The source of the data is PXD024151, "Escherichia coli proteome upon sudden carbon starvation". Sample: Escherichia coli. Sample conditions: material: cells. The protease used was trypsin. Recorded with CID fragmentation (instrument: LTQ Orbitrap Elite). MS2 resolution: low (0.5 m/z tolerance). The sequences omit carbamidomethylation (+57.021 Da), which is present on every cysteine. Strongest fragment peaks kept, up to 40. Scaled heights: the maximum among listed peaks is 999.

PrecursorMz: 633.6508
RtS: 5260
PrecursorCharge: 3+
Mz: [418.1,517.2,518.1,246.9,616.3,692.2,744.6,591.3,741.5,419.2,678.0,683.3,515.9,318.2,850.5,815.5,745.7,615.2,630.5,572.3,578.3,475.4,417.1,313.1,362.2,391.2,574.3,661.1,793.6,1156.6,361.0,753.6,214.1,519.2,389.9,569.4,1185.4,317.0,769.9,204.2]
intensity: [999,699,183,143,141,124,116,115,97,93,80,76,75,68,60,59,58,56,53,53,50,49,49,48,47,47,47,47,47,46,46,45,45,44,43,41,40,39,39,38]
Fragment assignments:
361.0,y3
418.1,y4
517.2,y5
630.5,y6
744.6,y7
815.5,y8
591.3,b5
578.3,b10²⁺
692.2,b12²⁺
741.5,b13²⁺
769.9,b14²⁺
574.3,b5-NH3
569.4,b10-H2O²⁺
419.2,y4 13C
518.1,y5 13C
745.7,y7 13C
Best candidate: LSDFKSNEYANLVGGER
Confidence: 99%
PTMs: none
Mass error: +7.1 ppm
Explained intensity: 66%
Bonds covered: 7 of 16
Protein match: Phosphoenolpyruvate synthase (ppsA, P23538)
Location: 579-595
Species: Escherichia coli
Order taken from the database: L1-K5, S6-Y9, G15-R17